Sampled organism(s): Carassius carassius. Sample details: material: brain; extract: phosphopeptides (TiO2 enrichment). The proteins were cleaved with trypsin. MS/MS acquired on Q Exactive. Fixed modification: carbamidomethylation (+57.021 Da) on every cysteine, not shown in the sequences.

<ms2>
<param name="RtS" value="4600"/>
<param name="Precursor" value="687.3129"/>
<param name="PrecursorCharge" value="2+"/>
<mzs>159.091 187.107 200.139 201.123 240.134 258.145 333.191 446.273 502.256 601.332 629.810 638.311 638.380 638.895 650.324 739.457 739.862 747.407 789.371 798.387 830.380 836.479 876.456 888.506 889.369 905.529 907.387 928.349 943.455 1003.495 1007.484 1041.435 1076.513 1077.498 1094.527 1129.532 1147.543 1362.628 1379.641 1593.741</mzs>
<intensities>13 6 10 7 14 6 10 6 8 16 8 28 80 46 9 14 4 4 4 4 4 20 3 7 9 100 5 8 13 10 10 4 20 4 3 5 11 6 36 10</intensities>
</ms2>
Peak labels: 333.191 = y2+, 446.273 = y3+, 747.407 = y6+, 876.456 = y7+, 1007.484 = y8+, 200.139 = b2+, 928.349 = b8+, 1041.435 = b9+, 1076.513 = y9-H3PO4+, 1147.543 = y10-H3PO4+, 830.380 = b8-H3PO4+, 943.455 = b9-H3PO4+, 1129.532 = b10-H3PO4+, 159.091 = Imm-W
ID: KAS(+79.97)MESVDLWK
P(correct): 99%
Alternatives: none
Precursor error: +1.0 ppm
Intensity explained: 21%
Cleavages seen: 6 of 10
Source protein: G-protein-signaling modulator 1b (gpsm1b, A0A6P6MIY7)
Protein positions: 402-412
Neutral mass: 1372.611 Da